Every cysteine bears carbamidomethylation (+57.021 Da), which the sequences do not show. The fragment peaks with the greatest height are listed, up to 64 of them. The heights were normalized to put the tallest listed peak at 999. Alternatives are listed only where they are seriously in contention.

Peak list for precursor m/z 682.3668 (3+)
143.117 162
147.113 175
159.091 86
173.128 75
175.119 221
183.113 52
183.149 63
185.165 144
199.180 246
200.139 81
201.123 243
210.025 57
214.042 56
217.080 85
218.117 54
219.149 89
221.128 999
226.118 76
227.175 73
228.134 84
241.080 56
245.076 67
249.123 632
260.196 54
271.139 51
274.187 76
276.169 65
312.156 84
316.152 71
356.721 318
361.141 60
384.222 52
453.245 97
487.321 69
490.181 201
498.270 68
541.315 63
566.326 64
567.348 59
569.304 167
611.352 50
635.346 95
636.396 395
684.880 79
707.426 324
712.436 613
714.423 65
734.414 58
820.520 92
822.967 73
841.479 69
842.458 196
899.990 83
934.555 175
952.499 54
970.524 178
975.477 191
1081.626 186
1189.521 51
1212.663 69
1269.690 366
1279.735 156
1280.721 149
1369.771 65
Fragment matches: 175.119 y1 +R, 274.187 y2 +V, 636.396 y5 +PHK, 707.426 y6 +A, 820.520 y7 +I, 934.555 y8 +N, 1081.626 y9 +F, 541.315 y9(2+), 1212.663 y10 +M, 1269.690 y11 +G, 635.346 y11(2+), 684.880 y12(2+) +V, 734.414 y13(2+) +V, 842.458 y15(2+) +SE, 249.123 b2 +TF, 221.128 a2, 173.128 int(LS-28), 183.113 int(LS-18), 200.139 int(NI-28), 201.123 int(LS), 217.080 int(SE), 228.134 int(NI), 316.152 int(SEV)
Sequence: TFLSEVVGMFNIAPHKVR
Estimated probability: 90%
Mods: none
Formula: C94H149N25O24S
Monoisotopic mass: 2044.0928 Da
Error: -7.0 ppm
Intensity explained: 51%
Measured neutral mass: 2044.079 Da

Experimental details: Sample from Homo sapiens. Conditions of this sample: material: lung tissue; clinical group: lung adenocarcinoma tumor; method: nanoLC-MS/MS, Q Exactive Plus, data-dependent, label-free. The enzyme used for digestion was trypsin. Fragmentation: HCD.